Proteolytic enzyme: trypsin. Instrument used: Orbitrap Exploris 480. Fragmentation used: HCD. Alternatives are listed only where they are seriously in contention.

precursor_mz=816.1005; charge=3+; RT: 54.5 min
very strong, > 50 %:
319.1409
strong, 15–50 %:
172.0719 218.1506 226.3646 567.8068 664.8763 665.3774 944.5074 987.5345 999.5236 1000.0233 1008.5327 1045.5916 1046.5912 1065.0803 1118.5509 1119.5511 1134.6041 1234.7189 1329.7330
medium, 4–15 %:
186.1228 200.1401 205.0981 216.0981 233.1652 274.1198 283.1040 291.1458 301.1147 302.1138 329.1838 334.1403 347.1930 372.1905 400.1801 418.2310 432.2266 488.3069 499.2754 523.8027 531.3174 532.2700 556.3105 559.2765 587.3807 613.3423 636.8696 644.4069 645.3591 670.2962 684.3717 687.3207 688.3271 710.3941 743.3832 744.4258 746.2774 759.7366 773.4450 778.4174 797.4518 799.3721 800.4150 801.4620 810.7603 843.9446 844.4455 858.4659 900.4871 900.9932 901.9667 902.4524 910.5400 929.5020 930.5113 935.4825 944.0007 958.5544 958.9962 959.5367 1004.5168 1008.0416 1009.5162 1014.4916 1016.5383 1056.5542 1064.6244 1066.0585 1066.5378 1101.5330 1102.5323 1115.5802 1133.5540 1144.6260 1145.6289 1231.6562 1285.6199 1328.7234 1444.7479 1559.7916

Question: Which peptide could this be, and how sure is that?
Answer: NGFIQSLKDDPSVSK[Carbamidomethyl]EILAEAK, probability 90%

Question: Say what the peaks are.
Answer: b2 (172.0719), y2-18 (200.1401), y2 (218.1506), a3 (291.1458), b3-17 (302.1138), b3 (319.1409), y3-18 (329.1838), y3 (347.1930), y4 (418.2310), b4 (432.2266), y5 (531.3174), int(PSVSK[Carbamidomethyl]) (556.3105), y6 (644.4069), y12^2 (664.8763), y12^2 iso1 (665.3774), b7-17 (743.3832), y7 (773.4450), y15^2 (843.9446), y16^2 (900.4871), y16^2 iso1 (900.9932), b16^2 (901.9667), y17-17^2 (935.4825), y17^2 (944.0007), y8 (958.5544), y18-17^2 (999.5236), y18-17^2 iso1 (1000.0233), y18^2 (1008.0416), y9 (1045.5916), y9 iso1 (1046.5912), b10-17 (1101.5330), b10-17 iso1 (1102.5323), b10 (1118.5509), b10 iso1 (1119.5511), b12-17 (1285.6199), y12 (1328.7234), y12 iso1 (1329.7330)